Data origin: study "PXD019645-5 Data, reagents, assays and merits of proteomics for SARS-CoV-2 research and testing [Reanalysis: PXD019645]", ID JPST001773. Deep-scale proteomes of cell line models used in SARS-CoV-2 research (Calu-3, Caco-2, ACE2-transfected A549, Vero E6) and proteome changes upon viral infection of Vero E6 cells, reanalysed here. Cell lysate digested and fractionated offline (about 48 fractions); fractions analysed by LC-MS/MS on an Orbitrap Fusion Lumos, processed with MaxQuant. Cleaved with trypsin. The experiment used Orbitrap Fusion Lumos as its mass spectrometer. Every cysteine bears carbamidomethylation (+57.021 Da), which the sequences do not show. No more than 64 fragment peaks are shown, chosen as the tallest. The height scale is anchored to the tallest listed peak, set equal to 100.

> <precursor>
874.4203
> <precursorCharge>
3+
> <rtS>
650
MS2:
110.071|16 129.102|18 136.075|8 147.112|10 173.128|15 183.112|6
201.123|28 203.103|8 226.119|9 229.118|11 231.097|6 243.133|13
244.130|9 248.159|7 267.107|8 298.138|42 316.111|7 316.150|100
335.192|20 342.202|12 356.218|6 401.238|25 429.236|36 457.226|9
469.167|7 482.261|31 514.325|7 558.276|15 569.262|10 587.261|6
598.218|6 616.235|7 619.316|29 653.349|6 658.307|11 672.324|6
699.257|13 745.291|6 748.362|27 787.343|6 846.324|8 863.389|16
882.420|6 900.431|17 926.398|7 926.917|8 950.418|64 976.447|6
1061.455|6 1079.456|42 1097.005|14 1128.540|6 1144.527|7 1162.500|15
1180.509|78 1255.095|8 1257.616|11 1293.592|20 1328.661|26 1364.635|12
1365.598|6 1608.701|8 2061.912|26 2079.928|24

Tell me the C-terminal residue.
Lysine [K].

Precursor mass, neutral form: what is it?
2620.239 Da, calculated as (m/z − 1.00728) × 3.

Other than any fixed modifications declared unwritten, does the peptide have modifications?
No modifications to list.

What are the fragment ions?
{"147.112": "y1", "248.159": "y2", "335.192": "y3", "482.261": "y4", "619.316": "y5", "748.362": "y6", "863.389": "y7", "950.418": "y8", "1079.456": "y9", "1180.509": "y10", "1293.592": "y11", "1364.635": "y12", "1608.701": "y14", "2079.928": "y18", "1097.005": "y19^2+", "201.123": "b2", "316.150": "b3", "429.236": "b4", "1257.616": "b11", "1328.661": "b12", "129.102": "y1-H2O", "1061.455": "y9-H2O", "1162.500": "y10-H2O", "2061.912": "y18-H2O", "183.112": "b2-H2O", "298.138": "b3-H2O", "653.349": "b6-H2O", "173.128": "a2", "401.238": "a4", "203.103": "int. TE-CO", "229.118": "int. DL", "231.097": "int. TE", "243.133": "int. LE", "244.130": "int. DK", "267.107": "int. EH", "316.111": "int. DEA", "342.202": "int. DLL", "356.218": "int. LLE", "457.226": "int. LEVD", "469.167": "int. SDEH", "110.071": "Imm-H"}

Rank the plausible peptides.
* LSDLLEVDKDEALTESDEHFSTK	0.99

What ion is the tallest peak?
m/z 316.150 = b3; the first 3 residues (LSD), charge 1+.

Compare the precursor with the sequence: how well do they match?
Taking 874.4203 as the calculated m/z, the error equals 0.0 ppm.

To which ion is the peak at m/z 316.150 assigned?
The peak at m/z 316.150 belongs to b3, i.e. the first 3 residues (LSD), charge 1+.

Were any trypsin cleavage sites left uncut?
Yes, 1: after K9.